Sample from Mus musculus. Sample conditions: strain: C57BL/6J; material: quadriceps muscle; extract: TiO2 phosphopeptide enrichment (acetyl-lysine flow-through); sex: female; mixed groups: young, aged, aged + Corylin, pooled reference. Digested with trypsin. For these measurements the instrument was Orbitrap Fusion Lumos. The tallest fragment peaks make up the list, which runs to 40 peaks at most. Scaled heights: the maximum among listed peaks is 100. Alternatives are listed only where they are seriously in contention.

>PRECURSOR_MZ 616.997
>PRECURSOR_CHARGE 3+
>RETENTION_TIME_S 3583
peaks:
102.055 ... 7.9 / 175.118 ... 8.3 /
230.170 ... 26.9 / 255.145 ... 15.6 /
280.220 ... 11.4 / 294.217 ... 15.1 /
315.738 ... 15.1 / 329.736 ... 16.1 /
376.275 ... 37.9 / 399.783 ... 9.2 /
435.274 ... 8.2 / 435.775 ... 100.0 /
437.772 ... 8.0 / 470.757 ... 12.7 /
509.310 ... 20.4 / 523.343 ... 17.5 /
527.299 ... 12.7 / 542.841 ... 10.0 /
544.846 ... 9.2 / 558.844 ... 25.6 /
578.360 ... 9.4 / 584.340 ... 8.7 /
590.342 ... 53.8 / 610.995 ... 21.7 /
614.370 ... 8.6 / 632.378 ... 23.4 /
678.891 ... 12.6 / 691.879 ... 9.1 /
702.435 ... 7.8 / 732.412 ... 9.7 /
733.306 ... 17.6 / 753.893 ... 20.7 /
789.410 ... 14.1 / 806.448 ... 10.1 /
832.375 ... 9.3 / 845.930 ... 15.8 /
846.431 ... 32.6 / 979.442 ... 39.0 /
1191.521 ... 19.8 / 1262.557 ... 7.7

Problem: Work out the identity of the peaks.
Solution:
175.118  y1+
230.170  tag ion
255.145  y2-NH3+
294.217  b1++
329.736  b2++
435.775  b4++
509.310  b5++
558.844  b6++
584.340  precursor-H3PO4+++
610.995  precursor-H2O+++
632.378  b7++
733.306  y5+
753.893  b8++
789.410  b9++
832.375  y6+
979.442  y7+
1191.521  y9+
1262.557  y10+

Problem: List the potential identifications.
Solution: (+229.16)-K(+229.16)APDFVFY(+79.97)APR (99%)

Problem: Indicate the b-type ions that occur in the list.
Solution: b1, b2, b4, b5, b6, b7, b8 and b9.

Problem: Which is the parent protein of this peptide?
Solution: Moesin (Msn, P26041), residues 263 to 273; it is shared, with other genes numbering 2.